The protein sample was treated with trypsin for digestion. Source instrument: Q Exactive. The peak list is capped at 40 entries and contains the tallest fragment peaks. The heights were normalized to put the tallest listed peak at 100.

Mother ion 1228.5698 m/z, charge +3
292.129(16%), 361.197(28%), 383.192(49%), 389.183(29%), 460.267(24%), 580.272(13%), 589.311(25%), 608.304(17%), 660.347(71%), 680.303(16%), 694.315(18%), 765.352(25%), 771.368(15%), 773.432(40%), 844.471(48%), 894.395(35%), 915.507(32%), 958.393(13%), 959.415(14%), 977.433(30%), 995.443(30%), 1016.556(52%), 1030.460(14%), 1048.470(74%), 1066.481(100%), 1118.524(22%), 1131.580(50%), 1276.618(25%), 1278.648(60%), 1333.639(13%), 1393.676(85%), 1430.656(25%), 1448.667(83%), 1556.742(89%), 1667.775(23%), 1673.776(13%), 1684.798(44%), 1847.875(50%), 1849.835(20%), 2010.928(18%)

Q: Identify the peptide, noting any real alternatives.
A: {"EALEHNAETAPLGDPQYYQYDFDTAAIAEVWR": "confident"}

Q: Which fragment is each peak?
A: internal QY at 292.129, y2 at 361.197, internal PLGD at 383.192, internal PQY at 389.183, y3 at 460.267, b5 at 580.272, y4 at 589.311, internal PLGDPQ at 608.304, y5 at 660.347, internal PQYYQ at 680.303, b6 at 694.315, b7 at 765.352, y6 at 773.432, y7 at 844.471, b8 at 894.395, y8 at 915.507, b9-H2O at 977.433, b9 at 995.443, y9 at 1016.556, b10-H2O at 1048.470, b10 at 1066.481, y18²⁺ at 1118.524, y10 at 1131.580, b12 at 1276.618, y11 at 1278.648, b13 at 1333.639, y12 at 1393.676, b14-H2O at 1430.656, b14 at 1448.667, y13 at 1556.742, y14-NH3 at 1667.775, b16 at 1673.776, y14 at 1684.798, y15 at 1847.875, y16 at 2010.928